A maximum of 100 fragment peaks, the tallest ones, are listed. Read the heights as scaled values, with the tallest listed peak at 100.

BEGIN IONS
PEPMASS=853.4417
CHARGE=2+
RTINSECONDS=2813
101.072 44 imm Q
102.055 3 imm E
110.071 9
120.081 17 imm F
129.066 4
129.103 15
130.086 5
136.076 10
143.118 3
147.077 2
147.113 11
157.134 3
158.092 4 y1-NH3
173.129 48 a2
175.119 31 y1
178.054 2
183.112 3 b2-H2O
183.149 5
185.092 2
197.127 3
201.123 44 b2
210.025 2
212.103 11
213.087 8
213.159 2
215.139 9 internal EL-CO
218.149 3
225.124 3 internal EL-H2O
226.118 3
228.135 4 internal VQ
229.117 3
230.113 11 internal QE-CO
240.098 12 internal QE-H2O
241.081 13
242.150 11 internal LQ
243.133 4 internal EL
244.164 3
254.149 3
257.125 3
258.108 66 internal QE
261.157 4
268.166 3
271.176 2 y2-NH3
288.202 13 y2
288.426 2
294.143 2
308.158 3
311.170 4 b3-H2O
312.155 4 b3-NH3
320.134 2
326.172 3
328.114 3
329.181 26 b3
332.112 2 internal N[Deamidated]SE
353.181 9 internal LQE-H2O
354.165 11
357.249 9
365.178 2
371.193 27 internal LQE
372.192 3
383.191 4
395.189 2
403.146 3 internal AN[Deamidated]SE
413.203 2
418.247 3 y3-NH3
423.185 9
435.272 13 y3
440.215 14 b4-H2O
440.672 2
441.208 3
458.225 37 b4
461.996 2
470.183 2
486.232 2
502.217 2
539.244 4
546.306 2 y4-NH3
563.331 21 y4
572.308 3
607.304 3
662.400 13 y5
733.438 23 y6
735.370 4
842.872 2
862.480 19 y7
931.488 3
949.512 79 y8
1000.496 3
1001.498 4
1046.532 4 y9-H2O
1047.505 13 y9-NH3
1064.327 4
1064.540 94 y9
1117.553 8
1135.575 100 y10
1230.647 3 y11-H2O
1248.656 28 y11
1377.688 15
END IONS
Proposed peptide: SLQELAN[Deamidated]SEAVQFLR [confident, 99%]
Modifications: deamidation on N7
Theoretical neutral mass: 1704.8683 Da
Error: +0.3 ppm
Matched intensity: 77%
Bonds covered: 13 of 14
Precursor neutral mass: 1704.869 Da
Order not fixed by the main ion series: S1-L2

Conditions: The sample originates from Homo sapiens. Experimental condition: material: ejaculated spermatozoa. The enzyme used for digestion was trypsin. These are HCD spectra.